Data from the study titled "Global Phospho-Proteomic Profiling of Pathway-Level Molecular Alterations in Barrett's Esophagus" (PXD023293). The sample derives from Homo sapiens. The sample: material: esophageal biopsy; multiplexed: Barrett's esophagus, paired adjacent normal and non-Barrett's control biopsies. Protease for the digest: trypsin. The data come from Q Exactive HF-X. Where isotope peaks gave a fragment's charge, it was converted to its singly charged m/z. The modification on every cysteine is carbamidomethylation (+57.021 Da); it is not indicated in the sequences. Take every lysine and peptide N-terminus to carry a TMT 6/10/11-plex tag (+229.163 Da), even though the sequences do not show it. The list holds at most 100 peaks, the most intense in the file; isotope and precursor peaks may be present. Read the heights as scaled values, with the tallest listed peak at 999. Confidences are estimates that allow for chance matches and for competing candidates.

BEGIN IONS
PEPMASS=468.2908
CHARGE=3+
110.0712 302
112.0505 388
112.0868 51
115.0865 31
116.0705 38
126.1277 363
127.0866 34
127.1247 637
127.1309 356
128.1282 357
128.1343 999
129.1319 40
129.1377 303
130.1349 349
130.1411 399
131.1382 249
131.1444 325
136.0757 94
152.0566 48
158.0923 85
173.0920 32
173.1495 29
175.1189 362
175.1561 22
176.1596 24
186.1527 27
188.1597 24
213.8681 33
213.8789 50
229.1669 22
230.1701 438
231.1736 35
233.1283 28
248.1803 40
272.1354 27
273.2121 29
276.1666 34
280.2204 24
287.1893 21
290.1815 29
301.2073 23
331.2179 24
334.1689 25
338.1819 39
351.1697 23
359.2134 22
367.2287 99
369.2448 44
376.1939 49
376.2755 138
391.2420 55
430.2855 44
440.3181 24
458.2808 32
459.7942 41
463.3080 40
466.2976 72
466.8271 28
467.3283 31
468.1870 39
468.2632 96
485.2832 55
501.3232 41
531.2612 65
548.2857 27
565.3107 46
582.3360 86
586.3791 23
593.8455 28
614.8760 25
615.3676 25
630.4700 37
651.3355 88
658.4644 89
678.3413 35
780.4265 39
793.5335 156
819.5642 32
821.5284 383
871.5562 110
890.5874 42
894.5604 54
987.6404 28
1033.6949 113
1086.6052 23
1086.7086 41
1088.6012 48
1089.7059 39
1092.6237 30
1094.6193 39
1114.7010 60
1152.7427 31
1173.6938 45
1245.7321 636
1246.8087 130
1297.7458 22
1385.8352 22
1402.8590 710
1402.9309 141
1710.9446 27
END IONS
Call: AKYPPVNR (0.99)
PTMs: only the fixed ones | Calculated mass: 1401.8498 Da | Explained intensity: 63% | Bonds covered: 6 of 7 | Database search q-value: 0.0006 | From protein: Protein archease (ZBTB8OS, Q8IWT0) | Residues: 22-29 | Protein's organism: Homo sapiens | Neutral mass: 1401.851 Da | Residues whose order the peaks leave open: P5-V6
Fragment assignments: 128.1343 reporter; 1402.8590 precursor; 127.1247 reporter; 230.1701 cleaved tag; 130.1411 reporter; 821.5284 b3; 126.1277 reporter; 175.1189 y1; 128.1282 reporter; 127.1309 reporter; 130.1349 reporter; 131.1444 reporter; 129.1377 reporter; 131.1382 reporter; 793.5335 a3; 136.0757 imm(Y); 658.4644 b2; 582.3360 y5; 158.0923 y1-NH3; 1114.7010 b6; 485.2832 y4; 112.0868 imm(R-NH3); 565.3107 y5-NH3; 1086.7086 a6; 459.7942 b4 2+; 129.1319 reporter; 630.4700 a2; 231.1736 cleaved tag isotope; 273.2121 a1; 272.1354 y2-NH3; 614.8760 b7 2+; 301.2073 b1